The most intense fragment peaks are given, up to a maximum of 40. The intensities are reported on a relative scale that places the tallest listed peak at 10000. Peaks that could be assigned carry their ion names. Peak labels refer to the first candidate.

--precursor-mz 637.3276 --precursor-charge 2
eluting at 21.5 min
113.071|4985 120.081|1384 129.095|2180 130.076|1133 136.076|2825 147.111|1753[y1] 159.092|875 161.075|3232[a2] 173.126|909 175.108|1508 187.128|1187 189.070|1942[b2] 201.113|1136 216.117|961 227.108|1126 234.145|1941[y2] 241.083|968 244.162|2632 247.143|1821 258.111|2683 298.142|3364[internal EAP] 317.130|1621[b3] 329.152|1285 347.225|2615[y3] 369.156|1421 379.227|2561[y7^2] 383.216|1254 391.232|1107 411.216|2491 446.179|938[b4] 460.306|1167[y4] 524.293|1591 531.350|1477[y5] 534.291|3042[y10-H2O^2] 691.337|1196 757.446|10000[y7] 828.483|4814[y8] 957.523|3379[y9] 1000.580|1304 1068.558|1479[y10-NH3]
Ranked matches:
1. GMQEAPEAILSK 0.99
Mods: none
Formula: C54H92N14O19S
Monoisotopic mass: 1272.6384 Da
Cleavages seen: 9 of 11
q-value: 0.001
Taxon: Homo sapiens
Measured neutral mass: 1272.641 Da
Order not shown by the fragments: G1-M2, P6-E7

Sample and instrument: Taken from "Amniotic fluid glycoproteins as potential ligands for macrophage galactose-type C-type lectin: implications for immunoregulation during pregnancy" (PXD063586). Origin (species): Homo sapiens. Sample details: material: amniotic fluid. The peptides result from digestion with trypsin. These spectra were measured on Orbitrap Exploris 480.